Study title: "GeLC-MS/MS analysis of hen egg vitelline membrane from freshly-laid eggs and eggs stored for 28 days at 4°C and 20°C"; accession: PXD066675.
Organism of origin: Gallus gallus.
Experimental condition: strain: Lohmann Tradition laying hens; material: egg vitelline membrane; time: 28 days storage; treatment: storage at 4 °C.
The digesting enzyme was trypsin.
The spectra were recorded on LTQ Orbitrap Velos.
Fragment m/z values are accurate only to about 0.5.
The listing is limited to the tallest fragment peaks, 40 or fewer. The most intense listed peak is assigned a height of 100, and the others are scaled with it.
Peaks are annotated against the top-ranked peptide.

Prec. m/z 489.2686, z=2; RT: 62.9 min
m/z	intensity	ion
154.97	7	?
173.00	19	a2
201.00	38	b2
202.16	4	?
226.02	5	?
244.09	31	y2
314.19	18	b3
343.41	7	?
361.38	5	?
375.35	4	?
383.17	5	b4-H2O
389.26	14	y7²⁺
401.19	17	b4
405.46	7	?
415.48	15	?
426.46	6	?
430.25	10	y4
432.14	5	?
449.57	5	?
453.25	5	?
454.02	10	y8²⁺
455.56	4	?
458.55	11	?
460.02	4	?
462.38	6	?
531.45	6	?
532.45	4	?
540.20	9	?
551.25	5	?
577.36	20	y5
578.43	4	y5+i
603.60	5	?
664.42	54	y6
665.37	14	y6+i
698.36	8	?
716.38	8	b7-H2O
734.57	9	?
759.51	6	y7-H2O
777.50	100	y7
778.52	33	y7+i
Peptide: AELSFSVPK [secure]
Mods: none
Calculated mass: 976.5229 Da
Error: -0.3 ppm
Bonds covered: 6 of 8
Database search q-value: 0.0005
Organism: Gallus gallus